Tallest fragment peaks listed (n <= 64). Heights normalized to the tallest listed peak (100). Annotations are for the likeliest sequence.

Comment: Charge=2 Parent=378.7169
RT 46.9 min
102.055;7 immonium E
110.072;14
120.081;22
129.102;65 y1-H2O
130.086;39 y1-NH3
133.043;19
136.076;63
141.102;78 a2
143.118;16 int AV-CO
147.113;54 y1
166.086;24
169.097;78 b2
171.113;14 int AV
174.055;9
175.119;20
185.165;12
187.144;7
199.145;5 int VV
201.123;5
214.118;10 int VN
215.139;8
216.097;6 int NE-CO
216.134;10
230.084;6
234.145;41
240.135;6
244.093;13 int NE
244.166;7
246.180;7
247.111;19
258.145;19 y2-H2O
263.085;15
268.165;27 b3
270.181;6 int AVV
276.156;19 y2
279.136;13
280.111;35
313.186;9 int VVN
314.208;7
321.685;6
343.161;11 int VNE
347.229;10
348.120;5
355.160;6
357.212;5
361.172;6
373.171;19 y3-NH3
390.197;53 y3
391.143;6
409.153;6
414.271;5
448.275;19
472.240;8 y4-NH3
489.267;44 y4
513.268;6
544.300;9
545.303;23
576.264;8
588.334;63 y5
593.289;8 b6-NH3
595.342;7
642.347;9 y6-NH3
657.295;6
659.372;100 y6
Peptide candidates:
* PAVVNEK - 0.99
Modified residues: none | Molecular formula: C33H57N9O11 | Calculated monoisotopic mass: 755.4178 Da | Mass error: +2.0 ppm | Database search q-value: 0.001 | Measured neutral mass: 755.419 Da | Residues whose order the peaks leave open: none

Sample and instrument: The digest was prepared with trypsin. Note that fragmentation was by HCD.